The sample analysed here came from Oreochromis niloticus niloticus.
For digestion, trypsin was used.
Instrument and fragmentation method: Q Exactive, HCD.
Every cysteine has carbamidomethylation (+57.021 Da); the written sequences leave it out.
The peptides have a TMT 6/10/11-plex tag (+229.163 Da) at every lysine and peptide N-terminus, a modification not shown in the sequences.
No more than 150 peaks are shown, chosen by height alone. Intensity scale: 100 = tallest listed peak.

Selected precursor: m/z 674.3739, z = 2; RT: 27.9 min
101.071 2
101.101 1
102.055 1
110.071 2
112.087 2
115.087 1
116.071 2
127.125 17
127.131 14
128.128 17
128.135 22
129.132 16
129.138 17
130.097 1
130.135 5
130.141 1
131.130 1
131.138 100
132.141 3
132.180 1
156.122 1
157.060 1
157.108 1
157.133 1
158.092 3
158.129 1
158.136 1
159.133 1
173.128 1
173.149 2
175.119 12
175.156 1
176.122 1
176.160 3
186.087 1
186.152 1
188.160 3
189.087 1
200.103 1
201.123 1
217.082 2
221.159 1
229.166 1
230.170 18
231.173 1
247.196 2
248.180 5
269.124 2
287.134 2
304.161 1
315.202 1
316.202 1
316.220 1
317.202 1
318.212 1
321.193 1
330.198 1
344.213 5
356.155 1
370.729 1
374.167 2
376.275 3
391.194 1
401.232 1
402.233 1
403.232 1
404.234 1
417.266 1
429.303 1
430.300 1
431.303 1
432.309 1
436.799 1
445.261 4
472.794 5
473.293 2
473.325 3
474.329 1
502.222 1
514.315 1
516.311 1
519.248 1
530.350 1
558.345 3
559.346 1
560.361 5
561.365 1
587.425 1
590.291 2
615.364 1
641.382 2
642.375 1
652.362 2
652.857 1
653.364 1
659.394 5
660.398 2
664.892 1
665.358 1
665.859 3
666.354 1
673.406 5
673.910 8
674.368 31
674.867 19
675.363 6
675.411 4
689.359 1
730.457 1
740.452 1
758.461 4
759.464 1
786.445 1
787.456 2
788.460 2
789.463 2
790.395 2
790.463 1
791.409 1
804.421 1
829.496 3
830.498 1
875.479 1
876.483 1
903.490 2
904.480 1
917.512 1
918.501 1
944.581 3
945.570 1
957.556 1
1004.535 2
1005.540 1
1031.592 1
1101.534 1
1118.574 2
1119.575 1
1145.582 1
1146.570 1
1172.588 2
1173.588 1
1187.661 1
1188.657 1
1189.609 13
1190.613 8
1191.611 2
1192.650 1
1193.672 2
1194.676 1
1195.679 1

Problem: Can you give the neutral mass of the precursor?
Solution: 1346.733 Da, obtained as 2 × (m/z − 1.00728).

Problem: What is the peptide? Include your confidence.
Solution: NTLTVAQSER
P(correct): 0.99

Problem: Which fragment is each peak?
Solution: 131.138 -> reporter, 128.135 -> reporter, 230.170 -> whole tag, 128.128 -> reporter, 129.138 -> reporter, 127.125 -> reporter, 129.132 -> reporter, 127.131 -> reporter, 175.119 -> y1, 344.213 -> b1, 659.394 -> b4, 130.135 -> reporter, 758.461 -> b5, 445.261 -> b2, 132.141 -> reporter M+1, 665.859 -> p-NH3 2+, 829.496 -> b6, 158.092 -> y1-NH3, 558.345 -> b3, 1004.535 -> y9, 101.071 -> immonium Q, 112.087 -> immonium R-NH3, 641.382 -> b4-H2O, 903.490 -> y8, 287.134 -> y2-NH3, 660.398 -> b4 M+1, 374.167 -> y3-NH3, 590.291 -> y5, 417.266 -> a2, 957.556 -> b7, 759.464 -> b5 M+1, 316.220 -> a1, 689.359 -> y6, 740.452 -> b5-H2O, 1005.540 -> y9 M+1, 830.498 -> b6 M+1, 304.161 -> y2, 231.173 -> whole tag M+1, 530.350 -> a3, 391.194 -> y3, 102.055 -> immonium E, 502.222 -> y4-NH3, 130.141 -> reporter, 519.248 -> y4, 157.108 -> y1-H2O, 176.122 -> y1 M+1, 559.346 -> b3 M+1, 131.130 -> reporter

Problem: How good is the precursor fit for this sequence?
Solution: Using the theoretical m/z of 674.3751, one obtains an error of -1.8 ppm.

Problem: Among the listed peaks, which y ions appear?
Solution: y1, y2, y3, y4, y5, y6, y8 and y9.